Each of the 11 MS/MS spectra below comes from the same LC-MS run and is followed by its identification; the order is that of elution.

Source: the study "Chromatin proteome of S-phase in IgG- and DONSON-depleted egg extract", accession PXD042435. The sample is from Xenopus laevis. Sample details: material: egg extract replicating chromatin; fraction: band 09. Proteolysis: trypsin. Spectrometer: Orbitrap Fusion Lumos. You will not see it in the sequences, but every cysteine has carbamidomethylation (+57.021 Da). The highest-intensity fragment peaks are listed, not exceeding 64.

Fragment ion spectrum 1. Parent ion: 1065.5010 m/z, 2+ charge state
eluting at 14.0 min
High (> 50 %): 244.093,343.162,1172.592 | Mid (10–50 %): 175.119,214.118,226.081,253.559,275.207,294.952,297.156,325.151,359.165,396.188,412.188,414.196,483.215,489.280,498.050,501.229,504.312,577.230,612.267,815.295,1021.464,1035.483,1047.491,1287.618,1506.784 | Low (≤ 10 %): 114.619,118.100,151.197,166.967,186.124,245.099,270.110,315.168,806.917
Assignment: ENVASENVDPNAEQETQKK
Reliability: very likely
Modifications: none
Share of listed intensity explained: 63%
Matched peaks:
186.124  int. NV-CO
214.118  int. NV
226.081  b2-H2O
244.093  b2
275.207  y2
315.168  a3
325.151  b3-H2O
343.162  b3
396.188  b4-H2O
414.196  b4
483.215  b5-H2O
501.229  b5
504.312  y4
612.267  b6-H2O
1172.592  y10
1287.618  y11

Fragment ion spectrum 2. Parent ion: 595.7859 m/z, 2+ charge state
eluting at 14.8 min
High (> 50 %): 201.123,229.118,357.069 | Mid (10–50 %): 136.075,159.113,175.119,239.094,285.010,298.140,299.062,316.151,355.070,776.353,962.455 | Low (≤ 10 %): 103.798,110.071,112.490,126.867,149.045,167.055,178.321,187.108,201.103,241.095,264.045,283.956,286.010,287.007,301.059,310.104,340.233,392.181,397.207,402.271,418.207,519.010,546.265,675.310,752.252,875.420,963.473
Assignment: DLSVTEQQDR
Reliability: near certain
Modifications: none
Share of listed intensity explained: 56%
Matched peaks:
159.113  int. SV-CO
175.119  y1
187.108  int. SV
201.123  a2
229.118  b2
298.140  b3-H2O
316.151  b3
397.207  b4-H2O
418.207  y3
546.265  y4
675.310  y5
776.353  y6
875.420  y7
962.455  y8

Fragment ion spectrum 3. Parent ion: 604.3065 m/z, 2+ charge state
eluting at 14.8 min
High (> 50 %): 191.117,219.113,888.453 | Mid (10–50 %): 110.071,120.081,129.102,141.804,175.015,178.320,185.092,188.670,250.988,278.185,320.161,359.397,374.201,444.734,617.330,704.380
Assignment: FATPSSATAAQR
Reliability: very likely
Modifications: none
Share of listed intensity explained: 61%
Protein match: Aurora kinase B-B (aurkb-b, Q6GPL3)
Matched peaks:
120.081  immonium F
185.092  int. PS
191.117  a2
219.113  b2
320.161  b3
444.734  y9²⁺
617.330  y6
704.380  y7
888.453  y9

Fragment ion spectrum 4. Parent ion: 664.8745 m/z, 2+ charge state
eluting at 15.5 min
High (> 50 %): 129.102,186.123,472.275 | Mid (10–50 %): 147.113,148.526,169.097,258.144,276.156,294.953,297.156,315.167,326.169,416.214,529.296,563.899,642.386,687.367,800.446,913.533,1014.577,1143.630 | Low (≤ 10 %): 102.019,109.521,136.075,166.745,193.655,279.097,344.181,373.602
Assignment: GKETILSQPVEK
Reliability: near certain
Modifications: none
Share of listed intensity explained: 84%
Matched peaks:
129.102  y1-H2O
147.113  y1
169.097  b2-NH3
186.123  b2
258.144  y2-H2O
276.156  y2
297.156  b3-H2O
315.167  b3
326.169  int. PVE
344.181  y6²⁺
416.214  b4
472.275  y4
529.296  b5
642.386  b6
687.367  y6
800.446  y7
913.533  y8
1014.577  y9
1143.630  y10

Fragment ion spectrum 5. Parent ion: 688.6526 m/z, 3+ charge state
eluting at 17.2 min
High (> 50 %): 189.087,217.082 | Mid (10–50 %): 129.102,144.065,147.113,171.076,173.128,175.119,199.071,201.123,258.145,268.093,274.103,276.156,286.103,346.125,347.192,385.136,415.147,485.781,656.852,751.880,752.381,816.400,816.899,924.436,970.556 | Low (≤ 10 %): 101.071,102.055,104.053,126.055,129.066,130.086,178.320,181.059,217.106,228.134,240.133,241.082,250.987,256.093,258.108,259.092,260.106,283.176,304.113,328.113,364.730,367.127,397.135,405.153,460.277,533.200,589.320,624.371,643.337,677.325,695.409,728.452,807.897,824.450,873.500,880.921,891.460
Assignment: DTSEEGSEMQPGKVELAEK
Reliability: near certain
Modifications: none
Share of listed intensity explained: 68%
Matched peaks:
101.071  immonium Q
102.055  immonium E
104.053  immonium M
129.102  y1-H2O
130.086  y1-NH3
147.113  y1
189.087  a2
199.071  b2-H2O
217.082  b2
241.082  int. EE-H2O
256.093  int. EGS-H2O
258.145  y2-H2O
259.092  int. EE
260.106  int. MQ
274.103  int. EGS
276.156  y2
283.176  int. PGK
286.103  b3-H2O
304.113  b3
328.113  int. SEE-H2O
346.125  int. SEE
347.192  y3
415.147  b4-H2O
460.277  y4
485.781  y9²⁺
589.320  y5
624.371  int. PGKVEL
751.880  y14²⁺
752.381  y14²⁺+i
816.400  y15²⁺
816.899  y15²⁺+i
873.500  y8
880.921  y16²⁺
924.436  y17²⁺
970.556  y9

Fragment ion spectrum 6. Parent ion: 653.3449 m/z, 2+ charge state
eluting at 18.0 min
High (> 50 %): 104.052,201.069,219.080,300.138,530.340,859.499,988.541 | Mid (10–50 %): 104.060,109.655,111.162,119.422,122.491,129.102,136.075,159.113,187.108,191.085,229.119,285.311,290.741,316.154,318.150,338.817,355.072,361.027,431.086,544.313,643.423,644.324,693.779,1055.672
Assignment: MSVETDIGGLRK
Reliability: very likely
Modifications: none
Share of listed intensity explained: 68%
Matched peaks:
104.052  immonium M
129.102  y1-H2O
159.113  int. SV-CO
187.108  int. SV
191.085  a2
201.069  b2-H2O
219.080  b2
229.119  int. VE
300.138  b3-H2O
318.150  b3
530.340  y5
544.313  y10²⁺
643.423  y6
859.499  y8
988.541  y9

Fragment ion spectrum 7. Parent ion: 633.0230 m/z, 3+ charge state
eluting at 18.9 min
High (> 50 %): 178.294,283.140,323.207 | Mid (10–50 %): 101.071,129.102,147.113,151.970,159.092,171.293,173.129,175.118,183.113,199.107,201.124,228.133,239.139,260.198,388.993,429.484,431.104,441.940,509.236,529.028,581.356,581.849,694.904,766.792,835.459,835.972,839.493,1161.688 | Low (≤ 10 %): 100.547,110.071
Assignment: AGVPGQPEPPKPSAPVQLK
Reliability: very likely
Modifications: none
Share of listed intensity explained: 49%
Protein match: Galectin (lgals3.L, Q7ZSY1)
Matched peaks:
101.071  a2
129.102  y1-H2O
147.113  y1
228.133  b3
260.198  y2
283.140  int. PGQ
323.207  int. PPK
509.236  int. PGQPE
581.356  y11²⁺
835.459  y16²⁺
839.493  y8
1161.688  y11

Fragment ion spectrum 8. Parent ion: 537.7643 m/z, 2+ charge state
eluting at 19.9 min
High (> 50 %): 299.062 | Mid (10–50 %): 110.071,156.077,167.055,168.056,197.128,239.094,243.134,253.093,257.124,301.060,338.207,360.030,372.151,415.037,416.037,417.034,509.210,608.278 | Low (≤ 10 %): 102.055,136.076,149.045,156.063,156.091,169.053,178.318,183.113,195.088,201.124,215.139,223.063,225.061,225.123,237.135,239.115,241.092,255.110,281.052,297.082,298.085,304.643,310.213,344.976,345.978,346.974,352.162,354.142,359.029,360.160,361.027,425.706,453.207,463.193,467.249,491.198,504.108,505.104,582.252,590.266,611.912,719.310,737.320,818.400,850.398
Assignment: [Gln->pyro-Glu]-QLLEVHDTH
Reliability: near certain
Modifications: cyclisation to pyroglutamate on the N-terminus
Share of listed intensity explained: 39%
Protein match: Keratin, type I cytoskeletal 19 (krt19.S, A0A8J0TY67)
Matched peaks:
102.055  immonium E
110.071  immonium H
156.077  y1
197.128  a2
225.123  b2
239.115  y2-H2O
255.110  y4²⁺
257.124  y2
304.643  y5²⁺
310.213  a3
338.207  b3
352.162  int. VHD
354.142  y3-H2O
360.160  y6-H2O²⁺
372.151  y3
425.706  y7²⁺
453.207  int. VHDT
467.249  b4
491.198  y4-H2O
509.210  y4
590.266  y5-H2O
608.278  y5
719.310  y6-H2O
737.320  y6
818.400  b7
850.398  y7

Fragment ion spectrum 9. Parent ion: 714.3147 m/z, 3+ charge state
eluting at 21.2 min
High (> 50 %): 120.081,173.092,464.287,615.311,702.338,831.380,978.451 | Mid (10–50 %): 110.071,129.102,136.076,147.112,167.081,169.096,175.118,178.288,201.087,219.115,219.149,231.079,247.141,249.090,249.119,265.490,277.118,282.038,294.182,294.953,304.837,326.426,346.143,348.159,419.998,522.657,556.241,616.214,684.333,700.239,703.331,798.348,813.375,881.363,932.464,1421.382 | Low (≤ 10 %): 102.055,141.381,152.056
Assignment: AEDNADTVTM[Oxidation]VFESPNQEK
Reliability: very likely
Modifications: oxidation on M10
Share of listed intensity explained: 59%
Matched peaks:
102.055  immonium E
120.081  immonium F
129.102  y1-H2O
147.112  y1
173.092  a2
201.087  b2
231.079  int. TM[Oxidation]-H2O
249.090  int. TM[Oxidation]
277.118  int. FE
348.159  int. VTM[Oxidation]
615.311  y5
616.214  b6
684.333  y6-H2O
700.239  b7-NH3
702.338  y6
813.375  y7-H2O
831.380  y7
978.451  y8

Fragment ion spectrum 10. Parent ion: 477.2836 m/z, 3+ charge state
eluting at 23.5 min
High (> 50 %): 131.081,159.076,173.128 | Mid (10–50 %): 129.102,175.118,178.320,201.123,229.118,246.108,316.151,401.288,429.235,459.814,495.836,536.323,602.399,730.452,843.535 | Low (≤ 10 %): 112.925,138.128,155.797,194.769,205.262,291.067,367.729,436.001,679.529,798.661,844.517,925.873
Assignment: SASIDILQSIVKR
Reliability: near certain
Modifications: none
Share of listed intensity explained: 70%
Matched peaks:
131.081  a2
159.076  b2
173.128  int. SI-CO
175.118  y1
201.123  int. SI
229.118  int. ID
246.108  b3
316.151  int. SID
429.235  int. SIDI
536.323  y9²⁺
602.399  y5
730.452  y6
843.535  y7

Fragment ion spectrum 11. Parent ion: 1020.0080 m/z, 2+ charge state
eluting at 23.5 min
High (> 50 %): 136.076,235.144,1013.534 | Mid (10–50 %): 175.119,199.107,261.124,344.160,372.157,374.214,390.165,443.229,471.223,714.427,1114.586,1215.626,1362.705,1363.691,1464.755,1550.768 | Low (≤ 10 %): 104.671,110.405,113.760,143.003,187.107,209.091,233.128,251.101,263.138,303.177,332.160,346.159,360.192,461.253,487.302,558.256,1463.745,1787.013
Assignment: EPYVSTFTTPSDNLLAQR
Reliability: near certain
Modifications: none
Share of listed intensity explained: 80%
Protein match: Aurora kinase B-A (aurkb-a, Q6DE08)
Matched peaks:
136.076  immonium Y
175.119  y1
187.107  int. VS
199.107  a2
209.091  b2-H2O
233.128  int. PY-CO
235.144  int. YV-CO
261.124  int. PY
263.138  int. YV
303.177  y2
360.192  int. PYV
372.157  b3-H2O
374.214  y3
390.165  b3
471.223  b4-H2O
487.302  y4
558.256  b5-H2O
714.427  y6
1013.534  y9
1114.586  y10
1215.626  y11
1362.705  y12
1463.745  y13
1464.755  y13+i
1550.768  y14